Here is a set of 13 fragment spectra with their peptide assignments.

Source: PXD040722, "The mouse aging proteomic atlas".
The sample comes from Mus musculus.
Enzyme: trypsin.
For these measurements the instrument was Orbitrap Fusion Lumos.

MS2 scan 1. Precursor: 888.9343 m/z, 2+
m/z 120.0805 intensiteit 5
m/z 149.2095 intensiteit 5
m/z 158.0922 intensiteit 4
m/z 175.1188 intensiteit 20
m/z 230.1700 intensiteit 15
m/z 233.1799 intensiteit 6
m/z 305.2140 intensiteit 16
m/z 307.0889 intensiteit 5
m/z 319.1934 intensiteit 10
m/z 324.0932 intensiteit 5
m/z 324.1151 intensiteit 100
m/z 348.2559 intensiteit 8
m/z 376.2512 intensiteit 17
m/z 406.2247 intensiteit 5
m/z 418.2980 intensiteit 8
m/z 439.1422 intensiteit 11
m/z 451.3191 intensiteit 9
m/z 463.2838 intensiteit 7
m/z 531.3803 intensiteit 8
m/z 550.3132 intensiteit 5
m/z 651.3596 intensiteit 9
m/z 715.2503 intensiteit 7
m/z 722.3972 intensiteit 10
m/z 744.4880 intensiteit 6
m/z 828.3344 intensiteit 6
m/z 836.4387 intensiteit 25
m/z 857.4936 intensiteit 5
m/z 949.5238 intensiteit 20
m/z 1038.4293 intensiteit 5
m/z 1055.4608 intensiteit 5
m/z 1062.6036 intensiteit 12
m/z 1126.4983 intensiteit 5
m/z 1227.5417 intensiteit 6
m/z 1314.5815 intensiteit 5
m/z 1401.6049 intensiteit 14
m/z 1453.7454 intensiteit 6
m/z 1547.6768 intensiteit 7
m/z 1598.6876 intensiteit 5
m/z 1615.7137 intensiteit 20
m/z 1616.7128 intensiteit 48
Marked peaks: 175.1188 (y1) | 324.1151 (y2) | 439.1422 (y3) | 715.2503 (y5) | 828.3344 (y6) | 1055.4608 (y8) | 1126.4983 (y9) | 1227.5417 (y10) | 1314.5815 (y11) | 1401.6049 (y12) | 376.2512 (b1) | 463.2838 (b2) | 550.3132 (b3) | 651.3596 (b4) | 722.3972 (b5) | 836.4387 (b6) | 949.5238 (b7) | 1062.6036 (b8) | 1453.7454 (b11) | 158.0922 (y1-NH3) | 307.0889 (y2-NH3) | 1038.4293 (y8-NH3) | 348.2559 (a1) | 120.0805 (immonium F) | 305.2140 (whole tag)
Shortlist:
  [+304.2071]-ASSTANLIFEDC[+45.9877]R	0.90
Protein match: Short-chain specific acyl-CoA dehydrogenase, mitochondrial (Acads, Q07417)
Species: Mus musculus
Measured neutral mass: 1775.854 Da

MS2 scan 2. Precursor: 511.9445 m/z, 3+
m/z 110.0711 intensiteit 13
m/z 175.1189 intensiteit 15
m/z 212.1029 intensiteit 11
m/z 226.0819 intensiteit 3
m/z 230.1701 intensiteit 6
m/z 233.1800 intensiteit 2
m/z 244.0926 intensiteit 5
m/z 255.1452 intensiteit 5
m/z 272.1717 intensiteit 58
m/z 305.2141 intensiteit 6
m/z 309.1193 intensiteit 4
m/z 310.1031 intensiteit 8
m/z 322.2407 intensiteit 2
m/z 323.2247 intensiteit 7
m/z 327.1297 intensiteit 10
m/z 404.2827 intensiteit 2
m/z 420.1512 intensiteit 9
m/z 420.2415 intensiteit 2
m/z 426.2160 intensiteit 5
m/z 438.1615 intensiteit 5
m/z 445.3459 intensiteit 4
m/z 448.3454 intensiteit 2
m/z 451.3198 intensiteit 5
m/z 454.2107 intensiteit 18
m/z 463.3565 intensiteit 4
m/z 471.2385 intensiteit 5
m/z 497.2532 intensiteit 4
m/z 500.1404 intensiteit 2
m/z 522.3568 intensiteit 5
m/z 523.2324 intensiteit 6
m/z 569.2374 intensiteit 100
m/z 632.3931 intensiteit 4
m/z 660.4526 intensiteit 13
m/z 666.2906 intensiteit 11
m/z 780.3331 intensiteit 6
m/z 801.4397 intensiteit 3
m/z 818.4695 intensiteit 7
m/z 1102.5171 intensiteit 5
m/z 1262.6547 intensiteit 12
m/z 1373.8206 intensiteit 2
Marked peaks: 175.1189 (y1) | 272.1717 (y2) | 818.4695 (b4) | 1262.6547 (b8) | 255.1452 (y2-NH3) | 801.4397 (b4-NH3) | 305.2141 (whole tag)
Shortlist:
  (tmtpro)-RLEDISEDPR	0.90
Protein match: Sodium/glucose cotransporter 2 (Slc5a2, Q923I7)
Species: Mus musculus
Measured neutral mass: 1532.812 Da
Order not shown by the fragments: R1-D4, I5-D8

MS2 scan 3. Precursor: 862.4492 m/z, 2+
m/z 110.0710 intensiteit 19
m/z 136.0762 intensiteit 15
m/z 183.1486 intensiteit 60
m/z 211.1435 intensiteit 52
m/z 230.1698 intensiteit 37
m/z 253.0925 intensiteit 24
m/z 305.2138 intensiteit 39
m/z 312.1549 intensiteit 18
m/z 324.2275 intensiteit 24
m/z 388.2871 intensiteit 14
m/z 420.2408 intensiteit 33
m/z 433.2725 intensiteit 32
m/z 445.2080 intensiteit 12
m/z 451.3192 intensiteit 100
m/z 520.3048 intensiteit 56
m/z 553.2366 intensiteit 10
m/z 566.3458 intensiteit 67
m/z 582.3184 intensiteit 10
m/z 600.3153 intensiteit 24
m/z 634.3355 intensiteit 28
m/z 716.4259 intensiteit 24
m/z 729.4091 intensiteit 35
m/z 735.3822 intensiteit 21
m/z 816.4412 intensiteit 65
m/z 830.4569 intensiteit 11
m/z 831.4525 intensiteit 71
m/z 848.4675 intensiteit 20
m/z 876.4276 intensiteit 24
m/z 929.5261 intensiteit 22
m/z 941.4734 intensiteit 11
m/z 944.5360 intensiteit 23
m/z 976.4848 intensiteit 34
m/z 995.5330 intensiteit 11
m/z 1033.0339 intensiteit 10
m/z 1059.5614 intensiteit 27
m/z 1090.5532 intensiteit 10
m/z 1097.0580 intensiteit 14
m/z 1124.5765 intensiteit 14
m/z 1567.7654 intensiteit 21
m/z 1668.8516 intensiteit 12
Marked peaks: 451.3192 (y1) | 600.3153 (y2) | 876.4276 (y4) | 1090.5532 (y6) | 420.2408 (b1) | 634.3355 (b3) | 735.3822 (b4) | 848.4675 (b5) | 995.5330 (b6) | 1124.5765 (b7) | 830.4569 (b5-H2O) | 305.2138 (whole tag)
Shortlist:
  [+304.2071]-DVDTIFEC[+45.9877]K[+304.2071]	0.90
Protein match: Zinc finger protein 800 (Znf800, Q0VEE6)
Species: Mus musculus
Measured neutral mass: 1722.884 Da

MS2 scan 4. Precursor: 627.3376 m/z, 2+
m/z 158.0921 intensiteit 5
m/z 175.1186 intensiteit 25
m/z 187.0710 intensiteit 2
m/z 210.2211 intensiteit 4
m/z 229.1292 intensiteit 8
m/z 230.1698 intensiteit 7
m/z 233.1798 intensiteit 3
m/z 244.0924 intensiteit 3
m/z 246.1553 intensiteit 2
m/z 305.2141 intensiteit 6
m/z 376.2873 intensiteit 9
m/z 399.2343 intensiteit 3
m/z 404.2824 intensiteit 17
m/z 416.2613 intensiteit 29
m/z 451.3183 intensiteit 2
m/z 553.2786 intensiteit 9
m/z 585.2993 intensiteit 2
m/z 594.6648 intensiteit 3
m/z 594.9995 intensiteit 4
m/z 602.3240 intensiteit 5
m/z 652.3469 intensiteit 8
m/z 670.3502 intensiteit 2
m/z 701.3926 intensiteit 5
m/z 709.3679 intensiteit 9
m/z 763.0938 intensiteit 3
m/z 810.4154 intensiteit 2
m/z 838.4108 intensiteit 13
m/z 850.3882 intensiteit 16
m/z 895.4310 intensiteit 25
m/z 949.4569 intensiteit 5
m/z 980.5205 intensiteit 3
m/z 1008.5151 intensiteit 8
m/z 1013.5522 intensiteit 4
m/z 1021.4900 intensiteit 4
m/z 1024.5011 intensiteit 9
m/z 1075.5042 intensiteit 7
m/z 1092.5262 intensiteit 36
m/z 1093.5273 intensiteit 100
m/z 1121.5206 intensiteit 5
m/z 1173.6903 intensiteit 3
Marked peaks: 175.1186 (y1) | 246.1553 (y2) | 416.2613 (y4) | 602.3240 (y6) | 701.3926 (y7) | 850.3882 (y8) | 404.2824 (b1) | 553.2786 (b2) | 652.3469 (b3) | 709.3679 (b4) | 838.4108 (b5) | 895.4310 (b6) | 1008.5151 (b7) | 158.0921 (y1-NH3) | 229.1292 (y2-NH3) | 399.2343 (y4-NH3) | 585.2993 (y6-NH3) | 376.2873 (a1) | 810.4154 (a5) | 980.5205 (a7) | 187.0710 (internal GE) | 244.0924 (internal GEG) | 305.2141 (whole tag)
Shortlist:
  [+304.2071]-VC[+45.9877]VGEGLAR	0.90
Protein match: Cytochrome P450 2E1 (Cyp2e1, Q05421)
Species: Mus musculus
Measured neutral mass: 1252.661 Da

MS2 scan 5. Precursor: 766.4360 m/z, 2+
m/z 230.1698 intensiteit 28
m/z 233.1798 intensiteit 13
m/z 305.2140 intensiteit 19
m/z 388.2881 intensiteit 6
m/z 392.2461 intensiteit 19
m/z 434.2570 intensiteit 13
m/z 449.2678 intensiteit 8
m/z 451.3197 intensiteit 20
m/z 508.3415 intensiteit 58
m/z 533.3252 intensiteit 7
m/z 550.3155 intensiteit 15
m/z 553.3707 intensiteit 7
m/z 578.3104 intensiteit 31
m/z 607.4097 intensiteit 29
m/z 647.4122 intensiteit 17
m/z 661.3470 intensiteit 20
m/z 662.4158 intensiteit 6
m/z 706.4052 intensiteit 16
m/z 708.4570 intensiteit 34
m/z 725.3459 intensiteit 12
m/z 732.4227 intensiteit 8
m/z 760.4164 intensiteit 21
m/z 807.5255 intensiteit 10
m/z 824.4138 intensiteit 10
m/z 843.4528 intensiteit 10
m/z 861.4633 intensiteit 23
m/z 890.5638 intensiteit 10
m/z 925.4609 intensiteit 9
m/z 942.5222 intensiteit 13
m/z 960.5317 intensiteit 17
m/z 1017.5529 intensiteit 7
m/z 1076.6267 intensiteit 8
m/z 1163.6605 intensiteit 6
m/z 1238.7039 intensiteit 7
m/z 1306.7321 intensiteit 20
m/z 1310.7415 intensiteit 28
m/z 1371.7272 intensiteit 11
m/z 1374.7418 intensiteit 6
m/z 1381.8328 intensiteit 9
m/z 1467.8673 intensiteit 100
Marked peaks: 451.3197 (y1) | 508.3415 (y2) | 607.4097 (y3) | 708.4570 (y4) | 807.5255 (y5) | 392.2461 (b1) | 449.2678 (b2) | 578.3104 (b3) | 725.3459 (b4) | 824.4138 (b5) | 925.4609 (b6) | 890.5638 (y6-CH4SO) | 1076.6267 (y8-CH4SO) | 661.3470 (b4-CH4SO) | 760.4164 (b5-CH4SO) | 861.4633 (b6-CH4SO) | 960.5317 (b7-CH4SO) | 1017.5529 (b8-CH4SO) | 550.3155 (a3) | 305.2140 (whole tag)
Shortlist:
  (tmtpro)-SGEM(ox)VTVGK(tmtpro)	0.99
Protein match: Transient receptor potential cation channel subfamily V member 4 (Trpv4, Q9EPK8)
Species: Mus musculus
Measured neutral mass: 1530.857 Da
Order not shown by the fragments: none

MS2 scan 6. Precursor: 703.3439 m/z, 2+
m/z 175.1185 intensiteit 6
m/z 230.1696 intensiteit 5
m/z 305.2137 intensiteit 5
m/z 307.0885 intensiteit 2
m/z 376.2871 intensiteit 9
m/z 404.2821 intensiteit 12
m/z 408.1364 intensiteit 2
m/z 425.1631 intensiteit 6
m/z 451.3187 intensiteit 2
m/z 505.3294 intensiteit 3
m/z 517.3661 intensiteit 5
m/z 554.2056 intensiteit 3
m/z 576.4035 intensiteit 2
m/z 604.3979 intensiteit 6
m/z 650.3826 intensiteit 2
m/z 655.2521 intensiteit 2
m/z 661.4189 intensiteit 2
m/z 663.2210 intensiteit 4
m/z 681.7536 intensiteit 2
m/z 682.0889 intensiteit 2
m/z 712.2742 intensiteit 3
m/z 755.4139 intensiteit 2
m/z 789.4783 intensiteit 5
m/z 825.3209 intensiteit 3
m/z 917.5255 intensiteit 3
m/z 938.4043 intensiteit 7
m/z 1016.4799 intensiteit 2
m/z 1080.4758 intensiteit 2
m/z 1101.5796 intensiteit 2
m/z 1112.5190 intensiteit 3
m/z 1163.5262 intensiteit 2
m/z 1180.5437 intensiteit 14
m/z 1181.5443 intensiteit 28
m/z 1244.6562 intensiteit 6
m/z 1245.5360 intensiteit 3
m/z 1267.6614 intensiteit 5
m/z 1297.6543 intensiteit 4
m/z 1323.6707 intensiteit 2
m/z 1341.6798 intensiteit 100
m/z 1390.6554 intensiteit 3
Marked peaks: 175.1185 (y1) | 425.1631 (y3) | 554.2056 (y4) | 655.2521 (y5) | 404.2821 (b1) | 517.3661 (b2) | 604.3979 (b3) | 307.0885 (y2-NH3) | 408.1364 (y3-NH3) | 825.3209 (y7-CH4SO) | 938.4043 (y8-CH4SO) | 917.5255 (b6-CH4SO) | 376.2871 (a1) | 576.4035 (a3) | 305.2137 (whole tag)
Shortlist:
  [+304.2071]-VLSM[+15.9949]TETC[+45.9877]R	0.90
Measured neutral mass: 1404.673 Da

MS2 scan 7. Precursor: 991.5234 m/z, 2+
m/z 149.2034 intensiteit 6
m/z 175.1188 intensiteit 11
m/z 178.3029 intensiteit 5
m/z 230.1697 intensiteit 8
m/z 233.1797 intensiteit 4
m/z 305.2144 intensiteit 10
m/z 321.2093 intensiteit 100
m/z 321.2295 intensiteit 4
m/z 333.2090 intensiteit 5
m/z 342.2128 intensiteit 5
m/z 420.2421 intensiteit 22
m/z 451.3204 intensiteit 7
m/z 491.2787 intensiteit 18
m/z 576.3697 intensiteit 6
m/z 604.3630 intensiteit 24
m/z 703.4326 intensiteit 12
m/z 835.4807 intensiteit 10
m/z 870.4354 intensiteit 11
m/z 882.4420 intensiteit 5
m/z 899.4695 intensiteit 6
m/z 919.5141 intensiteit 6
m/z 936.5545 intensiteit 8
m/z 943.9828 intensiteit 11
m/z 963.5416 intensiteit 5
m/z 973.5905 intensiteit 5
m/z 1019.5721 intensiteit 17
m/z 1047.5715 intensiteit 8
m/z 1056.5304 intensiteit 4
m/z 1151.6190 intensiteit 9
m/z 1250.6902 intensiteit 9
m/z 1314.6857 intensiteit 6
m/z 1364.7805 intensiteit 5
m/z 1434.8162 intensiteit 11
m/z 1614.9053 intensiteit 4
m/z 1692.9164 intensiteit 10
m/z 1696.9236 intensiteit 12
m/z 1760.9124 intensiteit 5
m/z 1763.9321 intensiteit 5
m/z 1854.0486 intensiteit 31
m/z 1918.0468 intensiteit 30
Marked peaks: 175.1188 (y1) | 420.2421 (b1) | 491.2787 (b2) | 604.3630 (b3) | 703.4326 (b4) | 1019.5721 (b7) | 1314.6857 (y12-CH4SO) | 576.3697 (a3) | 305.2144 (whole tag)
Shortlist:
  (tmtpro)-DAIVSTQPAM(ox)M(ox)VNLR	0.90
Measured neutral mass: 1981.032 Da
Order not shown by the fragments: S5-Q7, P8-L14

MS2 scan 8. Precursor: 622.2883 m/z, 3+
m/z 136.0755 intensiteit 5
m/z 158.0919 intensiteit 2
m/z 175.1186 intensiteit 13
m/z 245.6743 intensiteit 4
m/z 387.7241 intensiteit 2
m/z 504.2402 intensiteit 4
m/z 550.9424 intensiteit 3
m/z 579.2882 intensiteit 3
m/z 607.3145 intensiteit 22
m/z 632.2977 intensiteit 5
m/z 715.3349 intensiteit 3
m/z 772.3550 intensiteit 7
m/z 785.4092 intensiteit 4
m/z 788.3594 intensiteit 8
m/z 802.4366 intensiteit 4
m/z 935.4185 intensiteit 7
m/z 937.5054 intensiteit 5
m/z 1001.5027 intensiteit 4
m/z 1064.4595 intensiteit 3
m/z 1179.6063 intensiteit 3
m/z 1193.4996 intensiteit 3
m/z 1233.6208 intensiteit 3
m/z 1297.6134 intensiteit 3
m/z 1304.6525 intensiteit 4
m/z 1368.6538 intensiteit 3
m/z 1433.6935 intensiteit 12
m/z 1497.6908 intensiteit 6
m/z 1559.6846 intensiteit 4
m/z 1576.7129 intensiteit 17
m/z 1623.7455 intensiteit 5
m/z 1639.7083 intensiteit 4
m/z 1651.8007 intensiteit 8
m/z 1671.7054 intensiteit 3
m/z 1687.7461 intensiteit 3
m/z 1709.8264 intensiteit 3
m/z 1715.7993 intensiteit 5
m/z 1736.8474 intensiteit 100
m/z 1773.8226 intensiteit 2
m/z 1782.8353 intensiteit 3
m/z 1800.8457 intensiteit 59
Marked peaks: 175.1186 (y1) | 504.2402 (y4) | 632.2977 (y5) | 158.0919 (y1-NH3) | 715.3349 (y6-CH4SO) | 935.4185 (y8-CH4SO) | 1064.4595 (y9-CH4SO) | 1193.4996 (y10-CH4SO) | 802.4366 (b4-CH4SO) | 1297.6134 (b8-CH4SO) | 1368.6538 (b9-CH4SO) | 1497.6908 (b10-CH4SO) | 772.3550 (b10-H2O²⁺) | 136.0755 (immonium Y)
Shortlist:
  (tmtpro)-M(ox)REEYGM(ox)QAEER	0.90
Protein match: Synemin (Synm, Q70IV5)
Species: Mus musculus
Measured neutral mass: 1863.843 Da
Order not shown by the fragments: M1-M7, A9-E11

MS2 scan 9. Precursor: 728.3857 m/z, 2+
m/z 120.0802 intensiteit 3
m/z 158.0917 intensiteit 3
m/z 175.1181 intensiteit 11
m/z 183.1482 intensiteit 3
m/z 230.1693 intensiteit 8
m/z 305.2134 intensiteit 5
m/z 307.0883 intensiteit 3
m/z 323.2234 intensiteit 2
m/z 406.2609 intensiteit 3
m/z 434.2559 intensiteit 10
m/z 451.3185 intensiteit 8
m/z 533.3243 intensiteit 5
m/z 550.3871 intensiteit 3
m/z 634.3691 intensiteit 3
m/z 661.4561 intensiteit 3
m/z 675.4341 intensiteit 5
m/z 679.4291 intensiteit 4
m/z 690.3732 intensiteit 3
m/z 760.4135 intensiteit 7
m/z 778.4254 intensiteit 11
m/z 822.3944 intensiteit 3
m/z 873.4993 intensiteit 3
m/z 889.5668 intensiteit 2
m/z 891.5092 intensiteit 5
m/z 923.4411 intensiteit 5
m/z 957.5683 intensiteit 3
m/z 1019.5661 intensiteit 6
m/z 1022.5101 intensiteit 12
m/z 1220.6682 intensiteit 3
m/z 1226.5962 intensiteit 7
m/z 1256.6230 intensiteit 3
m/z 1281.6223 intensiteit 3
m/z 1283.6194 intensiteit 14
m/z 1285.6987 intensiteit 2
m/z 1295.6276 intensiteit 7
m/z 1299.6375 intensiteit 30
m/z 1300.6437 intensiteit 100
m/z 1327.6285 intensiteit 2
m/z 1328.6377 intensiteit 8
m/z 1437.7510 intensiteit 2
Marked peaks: 175.1181 (y1) | 822.3944 (y7) | 923.4411 (y8) | 1022.5101 (y9) | 434.2559 (b1) | 533.3243 (b2) | 634.3691 (b3) | 778.4254 (b5) | 891.5092 (b6) | 1019.5661 (b7) | 158.0917 (y1-NH3) | 307.0883 (y2-NH3) | 760.4135 (b5-H2O) | 873.4993 (b6-H2O) | 406.2609 (a1) | 305.2134 (whole tag)
Shortlist:
  [+304.2071]-EVTGSIQLC[+45.9877]R	0.90
Protein match: Sarcoplasmic/endoplasmic reticulum calcium ATPase 1 (Atp2a1, Q8R429)
Species: Mus musculus
Measured neutral mass: 1454.757 Da

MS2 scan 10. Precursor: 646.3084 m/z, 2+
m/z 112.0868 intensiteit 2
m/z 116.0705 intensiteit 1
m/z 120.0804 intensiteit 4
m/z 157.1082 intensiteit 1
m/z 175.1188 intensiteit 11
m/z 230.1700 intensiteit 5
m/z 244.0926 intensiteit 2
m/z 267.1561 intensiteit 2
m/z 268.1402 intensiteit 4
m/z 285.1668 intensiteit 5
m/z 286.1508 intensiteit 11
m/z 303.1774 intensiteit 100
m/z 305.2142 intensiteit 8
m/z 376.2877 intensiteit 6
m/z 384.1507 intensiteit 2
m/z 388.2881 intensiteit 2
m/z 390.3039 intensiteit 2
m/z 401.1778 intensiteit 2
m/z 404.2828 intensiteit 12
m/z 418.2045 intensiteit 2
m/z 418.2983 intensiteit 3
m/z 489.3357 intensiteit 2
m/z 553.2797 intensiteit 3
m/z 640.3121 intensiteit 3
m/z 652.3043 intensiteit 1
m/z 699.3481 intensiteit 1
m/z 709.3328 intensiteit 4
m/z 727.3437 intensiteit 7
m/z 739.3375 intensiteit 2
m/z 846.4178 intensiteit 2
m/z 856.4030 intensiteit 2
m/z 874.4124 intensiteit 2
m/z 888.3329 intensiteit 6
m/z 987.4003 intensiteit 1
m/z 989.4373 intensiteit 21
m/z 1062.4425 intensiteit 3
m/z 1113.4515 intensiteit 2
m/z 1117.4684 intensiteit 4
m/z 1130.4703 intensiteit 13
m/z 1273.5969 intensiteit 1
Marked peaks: 175.1188 (y1) | 303.1774 (y2) | 418.2045 (y3) | 652.3043 (y5) | 739.3375 (y6) | 888.3329 (y7) | 404.2828 (b1) | 553.2797 (b2) | 640.3121 (b3) | 727.3437 (b4) | 874.4124 (b5) | 989.4373 (b6) | 157.1082 (y1-H2O) | 285.1668 (y2-H2O) | 286.1508 (y2-NH3) | 401.1778 (y3-NH3) | 709.3328 (b4-H2O) | 856.4030 (b5-H2O) | 376.2877 (a1) | 699.3481 (a4) | 846.4178 (a5) | 244.0926 (internal DQ) | 112.0868 (immonium R-NH3) | 120.0804 (immonium F) | 305.2142 (whole tag)
Shortlist:
  [+304.2071]-VC[+45.9877]SSFDQR	0.90
Protein match: Protein phosphatase 1 regulatory subunit 3A (Ppp1r3a, Q99MR9)
Species: Mus musculus
Measured neutral mass: 1290.602 Da

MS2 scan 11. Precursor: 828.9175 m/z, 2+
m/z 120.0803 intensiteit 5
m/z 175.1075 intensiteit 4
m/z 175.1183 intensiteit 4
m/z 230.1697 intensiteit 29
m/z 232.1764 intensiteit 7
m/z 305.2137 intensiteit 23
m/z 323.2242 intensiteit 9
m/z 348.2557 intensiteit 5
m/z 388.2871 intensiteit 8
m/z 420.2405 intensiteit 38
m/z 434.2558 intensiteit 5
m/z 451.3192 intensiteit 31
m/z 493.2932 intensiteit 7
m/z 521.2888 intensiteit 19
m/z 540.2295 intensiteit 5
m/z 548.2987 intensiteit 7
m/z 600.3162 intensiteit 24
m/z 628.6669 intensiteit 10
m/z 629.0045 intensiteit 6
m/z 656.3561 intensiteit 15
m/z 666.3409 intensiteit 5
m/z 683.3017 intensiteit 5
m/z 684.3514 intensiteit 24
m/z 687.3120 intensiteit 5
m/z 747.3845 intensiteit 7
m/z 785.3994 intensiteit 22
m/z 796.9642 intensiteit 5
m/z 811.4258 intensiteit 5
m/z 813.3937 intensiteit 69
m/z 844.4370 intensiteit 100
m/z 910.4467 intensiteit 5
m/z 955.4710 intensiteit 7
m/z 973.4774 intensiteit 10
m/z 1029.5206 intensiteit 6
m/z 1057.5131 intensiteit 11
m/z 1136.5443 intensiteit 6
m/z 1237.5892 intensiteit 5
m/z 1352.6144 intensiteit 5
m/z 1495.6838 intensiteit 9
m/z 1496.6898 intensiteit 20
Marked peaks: 451.3192 (y1) | 600.3162 (y2) | 747.3845 (y3) | 844.4370 (y4) | 973.4774 (y5) | 1136.5443 (y6) | 1237.5892 (y7) | 420.2405 (b1) | 521.2888 (b2) | 684.3514 (b3) | 813.3937 (b4) | 910.4467 (b5) | 1057.5131 (b6) | 955.4710 (y5-H2O) | 666.3409 (b3-H2O) | 493.2932 (a2) | 656.3561 (a3) | 785.3994 (a4) | 1029.5206 (a6) | 120.0803 (immonium F) | 305.2137 (whole tag)
Shortlist:
  [+304.2071]-DTYEPFC[+45.9877]K[+304.2071]	0.90
Protein match: BTB/POZ domain-containing adapter for CUL3-mediated RhoA degradation protein 3 (Kctd10, Q922M3)
Species: Mus musculus
Measured neutral mass: 1655.820 Da

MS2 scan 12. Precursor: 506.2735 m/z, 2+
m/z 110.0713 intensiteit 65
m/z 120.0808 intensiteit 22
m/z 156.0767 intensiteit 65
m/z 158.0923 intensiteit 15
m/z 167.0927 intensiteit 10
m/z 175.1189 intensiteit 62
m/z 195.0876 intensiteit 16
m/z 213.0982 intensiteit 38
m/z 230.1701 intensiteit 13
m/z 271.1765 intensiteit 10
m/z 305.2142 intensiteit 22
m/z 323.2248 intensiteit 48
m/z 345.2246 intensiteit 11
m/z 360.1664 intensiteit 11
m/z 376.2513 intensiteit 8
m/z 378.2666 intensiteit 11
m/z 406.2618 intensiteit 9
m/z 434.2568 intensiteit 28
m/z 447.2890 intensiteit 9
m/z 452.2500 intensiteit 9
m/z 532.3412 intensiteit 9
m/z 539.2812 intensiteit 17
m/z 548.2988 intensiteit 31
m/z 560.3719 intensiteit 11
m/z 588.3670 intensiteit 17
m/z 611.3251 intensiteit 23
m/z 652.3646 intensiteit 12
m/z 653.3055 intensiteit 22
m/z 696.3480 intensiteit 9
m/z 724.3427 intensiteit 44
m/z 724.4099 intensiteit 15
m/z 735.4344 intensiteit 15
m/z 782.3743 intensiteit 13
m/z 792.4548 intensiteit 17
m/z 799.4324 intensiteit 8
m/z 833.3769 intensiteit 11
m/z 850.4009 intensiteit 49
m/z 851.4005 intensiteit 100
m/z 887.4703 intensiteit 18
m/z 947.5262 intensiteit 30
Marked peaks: 175.1189 (y1) | 376.2513 (b1) | 447.2890 (b2) | 653.3055 (b4) | 724.3427 (b5) | 158.0923 (y1-NH3) | 271.1765 (y2-NH3) | 696.3480 (a5) | 305.2142 (whole tag)
Shortlist:
  [+304.2071]-AAC[+45.9877]GALR	0.90
Protein match: Plakophilin-2 (Pkp2, Q9CQ73)
Species: Mus musculus
Measured neutral mass: 1010.532 Da

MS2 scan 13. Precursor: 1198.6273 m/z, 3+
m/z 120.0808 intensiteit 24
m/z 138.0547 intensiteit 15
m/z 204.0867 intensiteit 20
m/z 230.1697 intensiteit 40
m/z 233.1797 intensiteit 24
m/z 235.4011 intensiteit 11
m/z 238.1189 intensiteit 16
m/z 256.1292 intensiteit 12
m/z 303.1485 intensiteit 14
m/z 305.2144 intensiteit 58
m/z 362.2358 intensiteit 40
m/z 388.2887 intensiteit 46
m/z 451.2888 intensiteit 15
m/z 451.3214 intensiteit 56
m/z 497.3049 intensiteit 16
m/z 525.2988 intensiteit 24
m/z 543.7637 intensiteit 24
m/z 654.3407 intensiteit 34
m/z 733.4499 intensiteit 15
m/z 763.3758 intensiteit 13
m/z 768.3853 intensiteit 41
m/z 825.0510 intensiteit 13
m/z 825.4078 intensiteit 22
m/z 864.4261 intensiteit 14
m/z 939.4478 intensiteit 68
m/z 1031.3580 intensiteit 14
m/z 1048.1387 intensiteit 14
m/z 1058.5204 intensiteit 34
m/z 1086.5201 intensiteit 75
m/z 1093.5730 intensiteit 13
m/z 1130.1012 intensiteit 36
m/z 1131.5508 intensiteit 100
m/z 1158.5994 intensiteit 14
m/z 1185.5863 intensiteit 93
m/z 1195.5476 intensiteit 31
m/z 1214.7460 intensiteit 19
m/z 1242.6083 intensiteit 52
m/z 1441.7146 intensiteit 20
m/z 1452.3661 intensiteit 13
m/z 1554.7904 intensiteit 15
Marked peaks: 451.3214 (y1) | 763.3758 (y3) | 864.4261 (y4) | 1195.5476 (y7) | 362.2358 (b1) | 525.2988 (b2) | 654.3407 (b3) | 768.3853 (b4) | 825.4078 (b5) | 939.4478 (b6) | 1086.5201 (b7) | 1185.5863 (b8) | 1242.6083 (b9) | 1131.5508 (y7-CH4SO) | 497.3049 (a2) | 1058.5204 (a7) | 238.1189 (internal GPT-H2O) | 256.1292 (internal GPT) | 733.4499 (internal SNVK[+304.2071]) | 120.0808 (immonium F) | 305.2144 (whole tag)
Shortlist:
  [+304.2071]-GYENGNFVGPTIISNVK[+304.2071]PSM[+15.9949]TC[+45.9877]YK[+304.2071]	0.90
Protein match: Methylmalonate-semialdehyde/malonate-semialdehyde dehydrogenase [acylating], mitochondrial (Aldh6a1, Q9EQ20)
Species: Mus musculus
Measured neutral mass: 3592.860 Da